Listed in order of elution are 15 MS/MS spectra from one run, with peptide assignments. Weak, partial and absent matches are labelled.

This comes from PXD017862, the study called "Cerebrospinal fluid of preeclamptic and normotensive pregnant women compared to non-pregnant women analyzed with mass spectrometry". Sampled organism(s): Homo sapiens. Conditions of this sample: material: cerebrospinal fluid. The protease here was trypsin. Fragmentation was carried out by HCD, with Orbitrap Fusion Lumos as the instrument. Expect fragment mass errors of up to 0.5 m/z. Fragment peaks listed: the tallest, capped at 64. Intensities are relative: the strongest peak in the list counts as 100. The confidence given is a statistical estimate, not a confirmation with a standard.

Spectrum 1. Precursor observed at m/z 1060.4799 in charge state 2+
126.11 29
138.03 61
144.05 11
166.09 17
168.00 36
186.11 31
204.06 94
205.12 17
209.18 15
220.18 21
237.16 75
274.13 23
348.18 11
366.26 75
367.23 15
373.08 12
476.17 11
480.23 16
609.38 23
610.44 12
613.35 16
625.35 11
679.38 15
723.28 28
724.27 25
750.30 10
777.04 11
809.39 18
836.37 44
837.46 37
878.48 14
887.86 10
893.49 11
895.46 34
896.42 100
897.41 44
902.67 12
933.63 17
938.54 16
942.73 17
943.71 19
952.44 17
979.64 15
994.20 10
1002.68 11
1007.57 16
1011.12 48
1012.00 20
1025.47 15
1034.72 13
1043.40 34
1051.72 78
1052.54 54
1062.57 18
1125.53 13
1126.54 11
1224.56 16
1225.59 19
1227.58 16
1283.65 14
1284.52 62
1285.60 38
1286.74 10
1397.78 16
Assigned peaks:
a(2)	209.18
b(2)	237.16
b(3)-H2O	348.18
b(3)	366.26
b(3) iso1	367.23
y(4)	476.17
b(4)	480.23
b(5)	609.38
b(5) iso1	610.44
y(5)	613.35
b(6)	723.28
b(7)	836.37
b(8)	893.49
y(8)	896.42
y(8) iso1	897.41
y(17)++	942.73
y(18)++	1011.12
y(9)	1025.47
precursor-H2O++	1051.72
y(10)	1126.54
b(11)	1224.56
y(11)	1227.58
y(12)	1284.52
y(12) iso1	1285.60
y(13)	1397.78
Possible identities:
#1 VHENENIGTTEPGEHQ[Deamidated]EAK, probability 95%

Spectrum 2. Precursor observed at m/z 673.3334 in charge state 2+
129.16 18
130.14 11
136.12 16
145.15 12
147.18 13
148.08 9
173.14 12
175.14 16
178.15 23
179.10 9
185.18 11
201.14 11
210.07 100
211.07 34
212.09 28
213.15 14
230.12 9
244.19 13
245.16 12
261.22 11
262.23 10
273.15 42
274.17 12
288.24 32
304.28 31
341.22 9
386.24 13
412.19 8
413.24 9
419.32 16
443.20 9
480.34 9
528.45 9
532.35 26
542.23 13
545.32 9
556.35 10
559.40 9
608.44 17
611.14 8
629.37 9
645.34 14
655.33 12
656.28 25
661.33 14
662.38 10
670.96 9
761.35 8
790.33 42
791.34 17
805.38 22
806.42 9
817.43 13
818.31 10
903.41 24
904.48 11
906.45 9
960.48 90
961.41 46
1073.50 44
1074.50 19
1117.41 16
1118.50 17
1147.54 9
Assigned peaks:
b(2)	145.15
y(1)	175.14
b(3)	273.15
y(2)	288.24
b(4)	386.24
b(5)	443.20
y(4)	532.35
b(6)	556.35
y(5)	661.33
y(6)	790.33
y(6) iso1	791.34
y(7)	903.41
y(7) iso1	904.48
y(8)	960.48
y(8) iso1	961.41
y(9)	1073.50
y(9) iso1	1074.50
Possible identities:
#1 SGQLGIQ[Deamidated]EEDLR, probability 98%

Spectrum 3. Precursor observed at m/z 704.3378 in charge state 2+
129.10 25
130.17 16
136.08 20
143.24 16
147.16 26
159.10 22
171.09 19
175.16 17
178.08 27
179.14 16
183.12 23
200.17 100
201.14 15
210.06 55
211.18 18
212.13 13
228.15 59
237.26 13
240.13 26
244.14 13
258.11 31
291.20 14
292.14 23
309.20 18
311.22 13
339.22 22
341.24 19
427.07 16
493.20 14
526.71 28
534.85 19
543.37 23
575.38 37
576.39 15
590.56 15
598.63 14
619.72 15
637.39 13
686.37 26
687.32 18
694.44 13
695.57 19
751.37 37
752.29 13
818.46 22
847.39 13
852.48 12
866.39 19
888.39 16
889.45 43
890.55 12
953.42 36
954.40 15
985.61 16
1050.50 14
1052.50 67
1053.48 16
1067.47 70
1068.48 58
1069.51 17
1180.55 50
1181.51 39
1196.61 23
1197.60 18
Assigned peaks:
imm(Y)	136.08
y(1)	175.16
a(2)	200.17
b(2)-H2O	210.06
b(2)	228.15
b(3)	341.24
y(5)	637.39
a(7)	686.37
y(6)	694.44
precursor-H2O++	695.57
y(7)	751.37
y(7) iso1	752.29
y(8)	866.39
y(9)	953.42
y(9) iso1	954.40
y(10)	1067.47
y(10) iso1	1068.48
y(11)	1180.55
y(11) iso1	1181.51
Possible identities:
#1 NIINSDGGPYVCR, probability 99%

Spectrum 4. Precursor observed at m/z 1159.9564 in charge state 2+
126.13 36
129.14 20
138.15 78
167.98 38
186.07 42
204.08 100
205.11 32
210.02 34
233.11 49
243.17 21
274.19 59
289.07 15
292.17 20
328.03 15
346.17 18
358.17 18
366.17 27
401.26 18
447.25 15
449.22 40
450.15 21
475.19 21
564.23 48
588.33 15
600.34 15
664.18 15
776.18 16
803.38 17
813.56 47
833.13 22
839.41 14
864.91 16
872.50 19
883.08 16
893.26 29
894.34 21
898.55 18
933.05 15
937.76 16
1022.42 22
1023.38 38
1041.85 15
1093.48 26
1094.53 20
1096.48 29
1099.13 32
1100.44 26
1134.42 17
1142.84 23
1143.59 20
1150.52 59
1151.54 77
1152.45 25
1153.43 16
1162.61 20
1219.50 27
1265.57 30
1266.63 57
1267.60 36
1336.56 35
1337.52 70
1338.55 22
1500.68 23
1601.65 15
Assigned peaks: none
Possible identities: unidentified

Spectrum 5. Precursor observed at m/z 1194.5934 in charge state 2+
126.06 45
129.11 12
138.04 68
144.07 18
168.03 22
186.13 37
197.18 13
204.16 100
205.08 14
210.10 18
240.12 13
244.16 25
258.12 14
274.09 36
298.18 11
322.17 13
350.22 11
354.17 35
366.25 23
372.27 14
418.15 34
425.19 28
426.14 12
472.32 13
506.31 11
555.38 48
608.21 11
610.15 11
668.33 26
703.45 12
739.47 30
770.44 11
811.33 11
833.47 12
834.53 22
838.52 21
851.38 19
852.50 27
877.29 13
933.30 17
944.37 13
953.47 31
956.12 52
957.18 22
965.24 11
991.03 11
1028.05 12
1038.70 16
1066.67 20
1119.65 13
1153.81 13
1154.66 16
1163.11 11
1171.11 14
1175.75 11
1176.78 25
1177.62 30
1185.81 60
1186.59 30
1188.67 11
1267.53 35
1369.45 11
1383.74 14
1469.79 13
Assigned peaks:
y(1)-H2O	129.11
b(2)-H2O	240.12
b(2)	258.12
b(3)-H2O	354.17
b(3)	372.27
y(4)	418.15
b(4)-H2O	425.19
y(5)	555.38
b(6)-H2O	610.15
y(6) or b(7)-NH3	668.33
y(7)	739.47
y(8)	838.52
y(16)++	852.50
y(10)	1038.70
y(11)	1153.81
precursor-H2O++	1185.81
y(14)	1469.79
Possible identities:
#1 Q[Deamidated]QNAQGGFSSTQDTVVALHALSK, probability 70%
#2 QQ[Deamidated]NAQGGFSSTQDTVVALHALSK, probability 20%
#3 QQN[Deamidated]AQGGFSSTQDTVVALHALSK, probability 5%

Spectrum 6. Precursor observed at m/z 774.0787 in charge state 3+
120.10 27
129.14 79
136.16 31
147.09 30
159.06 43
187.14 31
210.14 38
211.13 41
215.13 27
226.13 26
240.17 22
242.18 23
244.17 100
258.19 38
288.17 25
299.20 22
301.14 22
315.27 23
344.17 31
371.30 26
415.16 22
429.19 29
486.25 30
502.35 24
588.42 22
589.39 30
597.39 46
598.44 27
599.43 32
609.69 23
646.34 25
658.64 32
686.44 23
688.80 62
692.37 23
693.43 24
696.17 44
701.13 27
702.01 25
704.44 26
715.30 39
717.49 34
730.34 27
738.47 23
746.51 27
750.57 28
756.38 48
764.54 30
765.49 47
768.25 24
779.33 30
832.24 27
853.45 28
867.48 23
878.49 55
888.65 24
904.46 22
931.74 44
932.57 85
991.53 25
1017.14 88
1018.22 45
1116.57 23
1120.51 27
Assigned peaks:
imm(F)	120.10
y(1)-H2O	129.14
imm(Y)	136.16
y(1)	147.09
y(2)-H2O	226.13
y(2)	244.17
y(6)++	299.20
y(3)	315.27
b(4)	344.17
y(6)	597.39
y(12)++	693.43
y(8)	853.45
y(15)++	888.65
y(18)++	1017.14
Possible identities:
#1 ASQGISNYLAWFQQKPGKAPK via the M+1 peak, probability 85%

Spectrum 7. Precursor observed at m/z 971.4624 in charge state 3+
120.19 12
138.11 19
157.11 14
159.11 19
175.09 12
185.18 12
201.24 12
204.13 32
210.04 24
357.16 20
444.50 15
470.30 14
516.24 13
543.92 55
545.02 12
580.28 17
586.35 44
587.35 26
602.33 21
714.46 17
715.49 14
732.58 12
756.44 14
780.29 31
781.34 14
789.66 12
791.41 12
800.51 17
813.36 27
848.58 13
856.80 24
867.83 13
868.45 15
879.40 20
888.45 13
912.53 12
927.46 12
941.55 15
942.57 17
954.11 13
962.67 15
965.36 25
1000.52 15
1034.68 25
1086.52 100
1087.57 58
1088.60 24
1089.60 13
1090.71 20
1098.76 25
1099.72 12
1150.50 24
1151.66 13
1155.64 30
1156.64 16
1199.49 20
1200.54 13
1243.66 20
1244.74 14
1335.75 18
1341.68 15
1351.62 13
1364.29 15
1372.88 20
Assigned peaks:
imm(F)	120.19
a(2) or y(1)-H2O	157.11
imm(W)	159.11
y(1)	175.09
b(2)	185.18
b(5)	516.24
y(9)++	543.92
b(14)++	800.51
b(15)++	856.80
y(15)++	867.83
y(7)	888.45
y(16)++	941.55
precursor-H2O+++	965.36
y(17)++	1034.68
y(9)	1086.52
y(9) iso1	1087.57
y(18)++	1098.76
y(10)	1199.49
y(10) iso1	1200.54
y(23)++	1364.29
Possible identities:
#1 SPESDSIQWFHNGNLIPTHTQPSYR via the M+1 peak, probability 75%
#2 SPESDSIQWFHN[Deamidated]GNLIPTHTQPSYR, probability 5%
#3 SPESDSIQ[Deamidated]WFHNGNLIPTHTQPSYR, probability 5%

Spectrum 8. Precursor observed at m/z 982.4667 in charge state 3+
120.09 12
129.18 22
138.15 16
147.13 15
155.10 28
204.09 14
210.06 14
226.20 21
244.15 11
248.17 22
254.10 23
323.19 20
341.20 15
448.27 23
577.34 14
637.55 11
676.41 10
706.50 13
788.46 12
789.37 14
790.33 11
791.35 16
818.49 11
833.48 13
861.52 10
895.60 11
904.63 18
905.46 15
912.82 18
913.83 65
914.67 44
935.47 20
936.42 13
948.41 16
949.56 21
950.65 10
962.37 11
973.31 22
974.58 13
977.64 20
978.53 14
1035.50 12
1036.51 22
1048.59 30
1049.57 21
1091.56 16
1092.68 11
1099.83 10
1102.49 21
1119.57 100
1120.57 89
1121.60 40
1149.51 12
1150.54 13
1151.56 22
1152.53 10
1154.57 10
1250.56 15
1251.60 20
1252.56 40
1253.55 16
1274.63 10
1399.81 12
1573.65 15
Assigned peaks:
imm(F)	120.09
y(1)-H2O	129.18
y(1)	147.13
y(2)	248.17
y(4)	448.27
y(5)	577.34
b(12)++	637.55
y(6)	706.50
b(7)	788.46
y(7)-NH3	818.49
y(17)++	913.83
b(8)	935.47
b(8) iso1	936.42
y(8) or y(18)++	949.56
y(9)	1036.51
b(9)	1048.59
b(9) iso1	1049.57
a(10)	1091.56
b(10)-NH3	1102.49
b(10)	1119.57
y(10)	1151.56
y(10) iso1	1152.53
y(11)	1252.56
y(11) iso1	1253.55
y(14)	1573.65
Possible identities:
#1 KLSENTDFLAPGVSSFTDSNQ[Deamidated]Q[Deamidated]ESITK, probability 60%
#2 KLSENTDFLAPGVSSFTDSN[Deamidated]QQ[Deamidated]ESITK, probability 25%

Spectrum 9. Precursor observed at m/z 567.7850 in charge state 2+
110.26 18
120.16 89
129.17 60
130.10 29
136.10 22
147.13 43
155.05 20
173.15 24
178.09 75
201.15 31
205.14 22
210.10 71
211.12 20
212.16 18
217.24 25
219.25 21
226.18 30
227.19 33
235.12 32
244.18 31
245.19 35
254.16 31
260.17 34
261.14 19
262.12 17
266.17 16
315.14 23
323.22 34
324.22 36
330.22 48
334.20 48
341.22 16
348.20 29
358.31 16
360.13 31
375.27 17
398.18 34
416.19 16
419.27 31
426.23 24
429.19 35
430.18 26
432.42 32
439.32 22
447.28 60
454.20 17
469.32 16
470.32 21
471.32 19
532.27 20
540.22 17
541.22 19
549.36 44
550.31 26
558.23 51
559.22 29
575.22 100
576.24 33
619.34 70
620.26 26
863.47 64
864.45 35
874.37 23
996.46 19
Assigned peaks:
imm(F)	120.16
y(1)-H2O	129.17
y(1)	147.13
a(2)	173.15
b(2)	201.15
b(3)-H2O	330.22
b(3)	348.20
y(3)	375.27
b(4)-H2O	429.19
b(4)	447.28
y(5)	575.22
y(5) iso1	576.24
b(8)	874.37
Possible identities:
#1 ISFVIPCNNQ, probability 99%

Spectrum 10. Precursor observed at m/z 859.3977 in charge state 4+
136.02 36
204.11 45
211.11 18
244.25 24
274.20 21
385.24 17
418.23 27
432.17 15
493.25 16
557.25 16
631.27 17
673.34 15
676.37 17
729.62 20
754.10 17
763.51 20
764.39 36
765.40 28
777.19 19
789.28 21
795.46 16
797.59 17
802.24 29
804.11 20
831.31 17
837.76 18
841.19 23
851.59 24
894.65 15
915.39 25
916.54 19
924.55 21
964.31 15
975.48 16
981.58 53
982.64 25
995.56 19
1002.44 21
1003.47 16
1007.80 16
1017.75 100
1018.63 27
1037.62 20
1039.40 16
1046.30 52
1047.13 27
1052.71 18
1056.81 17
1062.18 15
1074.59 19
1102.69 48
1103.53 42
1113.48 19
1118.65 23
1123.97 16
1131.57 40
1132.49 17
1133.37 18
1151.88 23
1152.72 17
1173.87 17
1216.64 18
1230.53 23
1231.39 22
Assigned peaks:
y(5)++	274.20
y(4)	418.23
b(6) or y(12)++	673.34
y(6)	676.37
b(7)	802.24
b(8)	915.39
b(8) iso1	916.54
y(9)	975.48
y(18)++	981.58
b(9)	1002.44
b(9) iso1	1003.47
y(19)++	1046.30
y(20)++	1102.69
y(10)	1103.53
b(10)-H2O	1113.48
b(10)	1131.57
b(10) iso1	1132.49
y(11)	1216.64
b(11)	1230.53
b(11) iso1	1231.39
Possible identities:
#1 HSGFEDELSEVLEN[Deamidated]QSSQAELKEAVEEPSSK via the M+1 peak, probability 40%
#2 HSGFEDELSEVLENQ[Deamidated]SSQAELKEAVEEPSSK via the M+1 peak, probability 20%
#3 HSGFEDELSEVLEN[Deamidated]Q[Deamidated]SSQAELKEAVEEPSSK, probability 10%
#4 HSGFEDELSEVLEN[Deamidated]QSSQ[Deamidated]AELKEAVEEPSSK, probability 10%

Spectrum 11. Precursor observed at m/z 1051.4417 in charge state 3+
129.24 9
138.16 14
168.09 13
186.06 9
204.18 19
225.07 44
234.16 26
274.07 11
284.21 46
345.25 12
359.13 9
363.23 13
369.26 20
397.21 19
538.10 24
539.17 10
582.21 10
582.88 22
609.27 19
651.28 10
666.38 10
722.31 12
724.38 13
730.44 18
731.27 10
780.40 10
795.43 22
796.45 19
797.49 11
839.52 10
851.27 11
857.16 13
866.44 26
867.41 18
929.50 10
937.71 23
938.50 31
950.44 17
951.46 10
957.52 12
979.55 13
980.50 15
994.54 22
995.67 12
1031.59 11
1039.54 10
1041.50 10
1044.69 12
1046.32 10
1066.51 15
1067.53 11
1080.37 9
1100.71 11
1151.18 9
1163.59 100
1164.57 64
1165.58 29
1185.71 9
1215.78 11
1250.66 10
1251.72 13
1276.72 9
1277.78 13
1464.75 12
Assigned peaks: none
Possible identities: unidentified

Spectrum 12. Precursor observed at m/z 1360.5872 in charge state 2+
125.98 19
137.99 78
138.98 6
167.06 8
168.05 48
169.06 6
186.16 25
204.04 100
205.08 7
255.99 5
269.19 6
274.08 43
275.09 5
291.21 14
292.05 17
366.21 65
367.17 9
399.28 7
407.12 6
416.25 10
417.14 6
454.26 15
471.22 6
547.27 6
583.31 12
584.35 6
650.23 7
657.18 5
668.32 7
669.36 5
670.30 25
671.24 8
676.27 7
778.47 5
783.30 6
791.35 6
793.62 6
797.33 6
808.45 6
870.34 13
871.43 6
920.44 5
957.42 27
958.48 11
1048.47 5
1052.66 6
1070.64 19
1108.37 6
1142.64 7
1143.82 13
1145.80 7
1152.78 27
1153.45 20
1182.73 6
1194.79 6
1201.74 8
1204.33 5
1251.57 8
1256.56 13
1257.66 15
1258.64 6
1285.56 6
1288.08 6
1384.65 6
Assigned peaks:
y(2)-H2O	186.16
y(2)	204.04
y(3)-NH3	274.08
y(3)	291.21
b(4)-H2O	399.28
b(4)	417.14
y(4)	454.26
y(5)	583.31
y(5) iso1	584.35
b(7)-NH3	668.32
y(6)	670.30
y(6) iso1	671.24
y(7)	783.30
y(8)	870.34
y(8) iso1	871.43
y(9)	957.42
y(9) iso1	958.48
y(10)	1070.64
y(20)++	1152.78
y(11)	1256.56
y(12)	1384.65
Possible identities:
#1 EGETPGNFMEDEQWLSSISQ[Deamidated]YSGK, probability 98%

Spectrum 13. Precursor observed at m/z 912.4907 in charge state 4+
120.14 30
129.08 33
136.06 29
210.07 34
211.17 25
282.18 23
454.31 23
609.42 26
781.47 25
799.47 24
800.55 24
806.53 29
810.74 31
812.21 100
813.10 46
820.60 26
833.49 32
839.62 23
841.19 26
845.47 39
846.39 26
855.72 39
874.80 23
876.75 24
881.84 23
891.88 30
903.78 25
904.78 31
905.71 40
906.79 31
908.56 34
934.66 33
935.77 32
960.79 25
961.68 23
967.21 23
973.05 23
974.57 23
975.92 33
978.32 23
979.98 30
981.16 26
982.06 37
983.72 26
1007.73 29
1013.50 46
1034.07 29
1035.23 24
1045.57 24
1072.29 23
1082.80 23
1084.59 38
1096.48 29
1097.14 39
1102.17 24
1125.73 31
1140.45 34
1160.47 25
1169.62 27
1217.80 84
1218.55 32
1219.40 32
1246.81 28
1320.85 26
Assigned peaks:
imm(F)	120.14
y(1)-H2O	129.08
imm(Y)	136.06
y(4)	454.31
y(20)+++	810.74
y(7)	845.47
y(7) iso1	846.39
b(23)+++	891.88
y(8)	974.57
b(9)	1007.73
y(18)++ or b(19)++	1102.17
y(29)+++	1140.45
y(22)++	1320.85
Possible identities:
#1 IDYGVFAKLPNLLQ[Deamidated]LHLEHNNLEEFPFPLPK, probability 15%
#2 IDYGVFAKLPNLLQLHLEHNNLEEFPFPLPK via the M+1 peak, probability 15%
#3 IDYGVFAKLPNLLQLHLEHNN[Deamidated]LEEFPFPLPK, probability 5%

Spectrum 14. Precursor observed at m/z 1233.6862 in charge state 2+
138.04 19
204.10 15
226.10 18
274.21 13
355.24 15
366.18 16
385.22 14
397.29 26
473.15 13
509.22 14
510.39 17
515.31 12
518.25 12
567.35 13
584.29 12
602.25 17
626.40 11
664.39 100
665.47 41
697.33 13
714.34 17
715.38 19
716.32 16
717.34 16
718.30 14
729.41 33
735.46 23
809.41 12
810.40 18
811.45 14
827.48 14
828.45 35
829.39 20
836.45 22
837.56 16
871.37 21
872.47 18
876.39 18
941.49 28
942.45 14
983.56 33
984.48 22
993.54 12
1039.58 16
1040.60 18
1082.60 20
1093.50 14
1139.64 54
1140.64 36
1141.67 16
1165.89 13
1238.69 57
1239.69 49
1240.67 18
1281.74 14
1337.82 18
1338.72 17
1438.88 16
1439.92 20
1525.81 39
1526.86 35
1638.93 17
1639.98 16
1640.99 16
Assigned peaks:
b(3)	274.21
b(4)-NH3	385.22
y(3)	397.29
b(5)	473.15
y(4)	510.39
y(5)	567.35
b(6)-H2O	584.29
b(6)	602.25
y(6)	664.39
y(6) iso1	665.47
b(7)-H2O	697.33
b(7)	715.38
y(7)-H2O	717.34
y(7)	735.46
b(8)-H2O	810.40
b(8)	828.45
b(8) iso1	829.39
y(8)	836.45
b(9)	941.49
b(9) iso1	942.45
y(9)	983.56
y(9) iso1	984.48
y(10)	1082.60
y(11)	1139.64
y(11) iso1	1140.64
y(12)	1238.69
y(12) iso1	1239.69
y(13)	1337.82
y(13) iso1	1338.72
y(14)	1438.88
y(15)	1525.81
y(15) iso1	1526.86
y(16)	1638.93
y(16) iso1	1639.98
Possible identities:
#1 ADSQAQ[Deamidated]LLLSTVVGVFTAPGLHLK, probability 80%
#2 ADSQ[Deamidated]AQLLLSTVVGVFTAPGLHLK, probability 20%

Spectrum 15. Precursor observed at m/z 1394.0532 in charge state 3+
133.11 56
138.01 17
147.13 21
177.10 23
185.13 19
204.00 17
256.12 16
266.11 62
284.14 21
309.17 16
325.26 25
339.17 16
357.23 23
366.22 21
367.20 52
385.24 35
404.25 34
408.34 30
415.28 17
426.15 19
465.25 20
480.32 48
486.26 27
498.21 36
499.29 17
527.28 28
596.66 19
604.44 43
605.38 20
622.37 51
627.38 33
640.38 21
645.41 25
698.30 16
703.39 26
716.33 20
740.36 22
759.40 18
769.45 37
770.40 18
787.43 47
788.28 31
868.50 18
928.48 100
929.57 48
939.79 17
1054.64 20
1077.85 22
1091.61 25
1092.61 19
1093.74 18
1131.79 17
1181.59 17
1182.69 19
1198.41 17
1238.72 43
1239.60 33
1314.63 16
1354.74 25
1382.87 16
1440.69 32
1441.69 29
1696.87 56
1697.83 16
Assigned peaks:
y(1)	147.13
b(4)-H2O	309.17
y(3)	404.25
b(5)	426.15
y(9)++	465.25
y(4)-NH3	486.26
b(6)	527.28
y(5)	604.44
y(5) iso1	605.38
b(7)-H2O	622.37
b(7)	640.38
y(6)	703.39
a(8)	759.40
b(8)-H2O	769.45
b(8)-H2O iso1	770.40
b(8)	787.43
b(8) iso1	788.28
y(9)	928.48
y(9) iso1	929.57
y(10)	1091.61
y(10) iso1	1092.61
y(31)+++	1131.79
y(11)	1238.72
y(11) iso1	1239.60
y(13)	1440.69
y(13) iso1	1441.69
y(31)++	1696.87
Possible identities:
#1 AAPSVTLFPPSSEELQAN[Deamidated]KATLVC[Carbamidomethyl]LISDFYPGAVTVAWK via the M+1 peak, probability 70%
#2 AAPSVTLFPPSSEELQ[Deamidated]ANKATLVC[Carbamidomethyl]LISDFYPGAVTVAWK via the M+1 peak, probability 20%